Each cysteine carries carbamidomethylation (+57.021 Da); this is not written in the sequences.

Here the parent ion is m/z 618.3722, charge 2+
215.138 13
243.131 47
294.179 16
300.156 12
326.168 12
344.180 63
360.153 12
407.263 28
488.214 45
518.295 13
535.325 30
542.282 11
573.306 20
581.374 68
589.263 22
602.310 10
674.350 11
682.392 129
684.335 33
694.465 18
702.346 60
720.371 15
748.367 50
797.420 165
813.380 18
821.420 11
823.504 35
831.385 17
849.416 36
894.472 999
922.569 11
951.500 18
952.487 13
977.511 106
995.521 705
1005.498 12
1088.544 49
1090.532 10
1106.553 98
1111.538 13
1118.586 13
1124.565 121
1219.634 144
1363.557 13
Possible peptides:
1. LEAVELPVPIR: favoured
Precursor neutral mass: 1234.730 Da
Peak identities: y(5) (581.374); y(6) (694.465); y(7) (823.504); y(8) (922.569); b(2) (243.131); b(5) (542.282); a(2) (215.138)

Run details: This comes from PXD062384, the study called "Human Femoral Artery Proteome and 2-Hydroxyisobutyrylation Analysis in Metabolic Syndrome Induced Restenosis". The sample material stems from Homo sapiens. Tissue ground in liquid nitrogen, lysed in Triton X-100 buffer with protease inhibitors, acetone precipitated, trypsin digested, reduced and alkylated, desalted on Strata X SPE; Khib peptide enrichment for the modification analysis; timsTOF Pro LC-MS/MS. Protein cleavage by trypsin. Analysis was carried out on timsTOF Pro. Charge deconvolution was applied to those fragments whose charge was readable.